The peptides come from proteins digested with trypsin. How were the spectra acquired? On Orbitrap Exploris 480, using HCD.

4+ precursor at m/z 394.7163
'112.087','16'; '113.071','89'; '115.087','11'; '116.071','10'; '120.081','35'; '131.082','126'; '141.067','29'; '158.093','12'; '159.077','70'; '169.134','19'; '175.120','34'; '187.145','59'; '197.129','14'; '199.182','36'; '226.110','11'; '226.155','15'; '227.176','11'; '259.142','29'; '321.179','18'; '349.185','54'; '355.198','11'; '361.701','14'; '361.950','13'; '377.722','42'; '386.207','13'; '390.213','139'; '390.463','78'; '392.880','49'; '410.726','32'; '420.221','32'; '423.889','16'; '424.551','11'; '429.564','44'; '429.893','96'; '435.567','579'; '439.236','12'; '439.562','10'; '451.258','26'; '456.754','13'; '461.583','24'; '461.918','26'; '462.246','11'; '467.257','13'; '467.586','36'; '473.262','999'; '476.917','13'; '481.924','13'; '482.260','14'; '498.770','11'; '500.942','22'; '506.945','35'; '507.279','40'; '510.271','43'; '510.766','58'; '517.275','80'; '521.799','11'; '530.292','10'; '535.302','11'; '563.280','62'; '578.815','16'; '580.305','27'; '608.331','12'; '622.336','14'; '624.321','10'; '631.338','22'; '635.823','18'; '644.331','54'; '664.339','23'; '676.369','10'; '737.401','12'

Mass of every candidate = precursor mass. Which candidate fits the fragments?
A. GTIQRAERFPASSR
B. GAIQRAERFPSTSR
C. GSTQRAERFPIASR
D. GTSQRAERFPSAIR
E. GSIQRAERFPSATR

A; GTIQRAERFPASSR. Matching b and y ions: 16 for A, 2 for B, 3 for C, 4 for D and 5 for E.

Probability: 0.99
Fragment matches:
- y1+, 175.12
- y3+, 349.19
- y4+, 420.22
- y5+, 517.28
- y5++, 259.14
- y6+, 664.34
- y7++, 410.73
- y9++, 510.77
- y10+++, 392.88
- y11+++, 435.57
- y12+++, 473.26
- y12++++, 355.20
- y13+++, 506.95
- b2+, 159.08
- b8++, 456.75
- b9++, 530.29
- b10++, 578.82
- y1-NH3+, 158.09
- y10-NH3++, 580.31
- y11-NH3++, 644.33
- b2-H2O+, 141.07
- a2+, 131.08
- precursor-H2O++++, 390.21
- imm(R-NH3), 112.09
- imm(F), 120.08
- precursor-H2O++++ M+1, 390.46
- y13+++ M+1, 507.28